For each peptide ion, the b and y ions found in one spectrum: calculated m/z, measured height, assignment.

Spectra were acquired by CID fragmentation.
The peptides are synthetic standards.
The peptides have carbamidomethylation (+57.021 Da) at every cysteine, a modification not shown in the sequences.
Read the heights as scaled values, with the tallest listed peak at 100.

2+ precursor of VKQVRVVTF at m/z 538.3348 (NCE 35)
```text
166.0863	5% <y1>
228.1707	15% <b2>
267.1339	27% <y2>
356.2292	17% <b3>
366.2024	2% <y3>
405.2714	20% <b7++>
424.7531	5% <y7++>
455.2976	46% <b4>
465.2708	41% <y4>
488.8005	49% <y8++>
611.3987	10% <b5>
621.3719	12% <y5>
710.4672	12% <b6>
720.4403	29% <y6>
809.5356	56% <b7>
848.4988	100% <y7>
910.5833	5% <b8>
```

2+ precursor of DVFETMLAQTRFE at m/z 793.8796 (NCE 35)
```text
295.1288	37% <y2>
362.1711	3% <b3>
376.1903	1% <y6++>
451.2299	21% <y3>
491.2137	3% <b4>
552.2776	38% <y4>
592.2613	7% <b5>
613.2977	4% <y10++>
646.8188	55% <b11++>
680.3362	30% <y5>
686.8319	9% <y11++>
720.3530	83% <b12++>
723.3018	12% <b6>
736.3661	5% <y12++>
751.3734	32% <y6>
836.3859	22% <b7>
864.4574	14% <y7>
907.4230	34% <b8>
995.4979	7% <y8>
1035.4816	18% <b9>
1096.5455	11% <y9>
1136.5293	18% <b10>
1225.5881	3% <y10>
1292.6304	100% <b11>
1439.6987	5% <b12>
```

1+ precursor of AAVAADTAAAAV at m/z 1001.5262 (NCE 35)
```text
600.2988	5% <b7>
671.3359	12% <b8>
742.3730	36% <b9>
813.4101	100% <b10>
859.4520	2% <y10>
884.4472	45% <b11>
930.4891	11% <y11>
```